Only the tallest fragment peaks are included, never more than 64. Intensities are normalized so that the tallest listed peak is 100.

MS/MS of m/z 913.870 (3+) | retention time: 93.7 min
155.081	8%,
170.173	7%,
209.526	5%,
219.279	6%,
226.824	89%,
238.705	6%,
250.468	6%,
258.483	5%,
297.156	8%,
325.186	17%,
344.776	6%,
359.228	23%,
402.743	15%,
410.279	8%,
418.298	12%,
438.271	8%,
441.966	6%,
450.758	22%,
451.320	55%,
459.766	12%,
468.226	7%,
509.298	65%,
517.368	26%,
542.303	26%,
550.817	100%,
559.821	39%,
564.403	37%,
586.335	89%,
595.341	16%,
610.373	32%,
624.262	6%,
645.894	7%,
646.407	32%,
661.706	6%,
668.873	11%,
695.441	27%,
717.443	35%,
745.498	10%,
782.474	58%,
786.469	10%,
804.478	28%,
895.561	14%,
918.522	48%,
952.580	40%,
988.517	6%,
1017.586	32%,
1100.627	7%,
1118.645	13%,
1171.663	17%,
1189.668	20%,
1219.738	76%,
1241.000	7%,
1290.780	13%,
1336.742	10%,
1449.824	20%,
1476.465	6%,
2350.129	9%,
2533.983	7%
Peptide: (tmtpro)-LVEASNVTAFLAPGIGISMIK(tmtpro) [firm]
Mods: a TMTpro tag on the N-terminus and a TMTpro tag on K21
Formula: C113[13C]14H213N25[15N]4O34S
Theoretical neutral mass: 2738.5902 Da
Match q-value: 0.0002
Organism: Bdellovibrio bacteriovorus
Precursor neutral mass: 2738.588 Da
Order taken from the database: P13-I15
Fragment assignments: 1219.738: y9; 782.474: y4; 451.320: y1; 918.522: b6; 952.580: y6; 564.403: y2; 717.443: b4; 610.373: y9^2; 1017.586: b7; 646.407: b3; 804.478: b5; 695.441: y3; 517.368: b2; 1449.824: b11; 1189.668: b9; 1171.663: b9-H2O; 325.186: internal PGIG; 895.561: y5; 1290.780: y10; 1118.645: b8; 418.298: b1; 786.469: b5-H2O; 1336.742: b10; 438.271: internal PGIGI; 155.081: internal PG; 1100.627: b8-H2O; 645.894: y10^2

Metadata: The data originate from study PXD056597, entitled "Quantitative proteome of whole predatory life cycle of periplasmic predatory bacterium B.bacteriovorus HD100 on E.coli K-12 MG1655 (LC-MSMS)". The biological material was derived from Bdellovibrio bacteriovorus HD100. Proteins were cut into peptides with trypsin. Spectra were acquired on Orbitrap Fusion Lumos.